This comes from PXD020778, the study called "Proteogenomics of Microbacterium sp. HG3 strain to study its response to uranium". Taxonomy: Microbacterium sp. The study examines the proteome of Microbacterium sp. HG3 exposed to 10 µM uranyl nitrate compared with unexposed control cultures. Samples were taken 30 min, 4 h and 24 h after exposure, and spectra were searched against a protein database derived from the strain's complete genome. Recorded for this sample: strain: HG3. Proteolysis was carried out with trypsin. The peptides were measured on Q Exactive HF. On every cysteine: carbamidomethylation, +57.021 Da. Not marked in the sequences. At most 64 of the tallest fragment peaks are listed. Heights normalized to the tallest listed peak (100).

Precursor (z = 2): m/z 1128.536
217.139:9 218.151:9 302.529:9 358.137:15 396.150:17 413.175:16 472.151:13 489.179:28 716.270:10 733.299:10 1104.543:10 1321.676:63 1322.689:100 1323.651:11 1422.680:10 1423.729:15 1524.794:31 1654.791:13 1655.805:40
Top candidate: AGNDMIMTTPGFFEGALDAVAK (0.90)
Mods: none
Molecular formula: C99H154N24O32S2
Explained intensity: 61%
Bond coverage: 6 of 21
Measured neutral mass: 2255.057 Da
Order taken from the database: A1-D4, P10-V20, A21-K22
Annotated peaks:
217.139 9 ?
218.151 9 y2
302.529 9 ?
358.137 15 b4
396.150 17 ?
413.175 16 ?
472.151 13 b5-NH3
489.179 28 b5
716.270 10 b7-NH3
733.299 10 b7
1104.543 10 ?
1321.676 63 y13
1322.689 100 y13 13C
1323.651 11 ?
1422.680 10 ?
1423.729 15 ?
1524.794 31 ?
1654.791 13 y16
1655.805 40 ?